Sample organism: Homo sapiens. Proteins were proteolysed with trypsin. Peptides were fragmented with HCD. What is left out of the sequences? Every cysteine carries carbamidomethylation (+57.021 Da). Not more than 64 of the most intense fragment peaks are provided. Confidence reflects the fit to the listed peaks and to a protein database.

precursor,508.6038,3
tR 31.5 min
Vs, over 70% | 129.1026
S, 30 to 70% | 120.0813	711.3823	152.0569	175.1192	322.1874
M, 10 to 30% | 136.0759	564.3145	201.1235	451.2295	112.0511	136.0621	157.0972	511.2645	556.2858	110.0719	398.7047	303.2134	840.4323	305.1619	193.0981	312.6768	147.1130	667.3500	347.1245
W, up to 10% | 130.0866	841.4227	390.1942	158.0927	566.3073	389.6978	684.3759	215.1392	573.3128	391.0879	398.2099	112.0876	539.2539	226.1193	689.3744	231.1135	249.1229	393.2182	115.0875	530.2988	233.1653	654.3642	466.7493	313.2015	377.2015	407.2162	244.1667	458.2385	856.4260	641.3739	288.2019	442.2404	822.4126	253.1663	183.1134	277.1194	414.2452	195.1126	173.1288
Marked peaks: 175.1192 y1 +R | 322.1874 y2 +F | 451.2295 y3 +E | 226.1193 y3^2+ | 564.3145 y4 +L | 711.3823 y5 +F | 840.4323 y6 +E | 157.0972 b1 +[Carbamyl]-L | 313.2015 b2 +R | 442.2404 b3 +E | 556.2858 b4 +N | 684.3759 b5 +K | 407.2162 b6^2+ +E | 158.0927 y1-NH3 | 305.1619 y2-NH3 | 822.4126 y6-H2O | 539.2539 b4-NH3 | 667.3500 b5-NH3 | 398.2099 b6-H2O^2+ | 398.7047 b6-NH3^2+ | 129.1026 a1 | 414.2452 a3 | 249.1229 int. EF-CO | 277.1194 int. EF | 112.0876 Imm-R-NH3 | 120.0813 Imm-F
Best candidate: [Carbamyl]-LRENKEFLEFR (99%)
PTMs: carbamylation on the N-terminus | Mass error: +0.2 ppm | Share of listed intensity explained: 56% | Bond coverage: 10 of 10 | Order not fixed by the main ion series: none